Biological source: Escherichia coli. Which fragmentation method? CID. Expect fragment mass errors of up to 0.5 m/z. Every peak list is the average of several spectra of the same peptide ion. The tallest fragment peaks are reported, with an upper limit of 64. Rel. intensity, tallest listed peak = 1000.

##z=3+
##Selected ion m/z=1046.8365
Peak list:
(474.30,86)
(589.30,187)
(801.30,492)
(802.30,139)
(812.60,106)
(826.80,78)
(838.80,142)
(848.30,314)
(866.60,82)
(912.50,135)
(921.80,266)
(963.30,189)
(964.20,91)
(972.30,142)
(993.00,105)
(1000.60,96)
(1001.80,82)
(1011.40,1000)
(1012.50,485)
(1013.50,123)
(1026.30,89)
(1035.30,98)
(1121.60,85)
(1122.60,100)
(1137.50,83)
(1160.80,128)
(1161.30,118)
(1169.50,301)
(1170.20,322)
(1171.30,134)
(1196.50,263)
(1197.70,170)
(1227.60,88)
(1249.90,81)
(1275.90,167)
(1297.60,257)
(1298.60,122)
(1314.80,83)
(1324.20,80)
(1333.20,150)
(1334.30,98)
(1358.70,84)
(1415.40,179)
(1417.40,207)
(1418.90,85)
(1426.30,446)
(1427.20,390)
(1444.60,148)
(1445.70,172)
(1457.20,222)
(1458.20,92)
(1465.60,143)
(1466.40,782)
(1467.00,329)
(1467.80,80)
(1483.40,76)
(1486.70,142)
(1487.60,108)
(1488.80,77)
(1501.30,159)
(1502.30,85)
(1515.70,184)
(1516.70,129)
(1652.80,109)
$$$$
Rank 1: HATNSELLC(cam)EAFLHAFTGQPLPDDADLR, probability 0.99
Bond coverage: 16 of 27 | Taxon: Escherichia coli | Order not shown by the fragments: N4-S5, E6-C9, E10-L13, P20-L21, P22-D23, A25-D26, L27-R28
Peaks accounted for:
- y4+, 474.30
- y5+, 589.30
- y7+, 801.30
- y7+ isotope, 802.30
- b14++ or b22+++, 812.60
- y15++, 826.80
- b15-H2O++, 838.80
- b15++, 848.30
- b16-H2O++, 912.50
- b18++, 1000.60
- y9+, 1011.40
- y9+ isotope, 1012.50
- b9+, 1026.30
- y20++ or b10-H2O+, 1137.50
- b21++, 1169.50
- y11+, 1196.50
- y11+ isotope, 1197.70
- y12+, 1297.60
- y12+ isotope, 1298.60
- y23++, 1314.80
- b24-H2O++, 1324.20
- b24++, 1333.20
- y25++, 1415.40
- b26++, 1426.30
- y13+, 1444.60
- y26++, 1465.60
- b13+, 1486.70
- b13+ isotope, 1487.60
- y27++, 1501.30
- y14+, 1515.70
- y14+ isotope, 1516.70
- y15+, 1652.80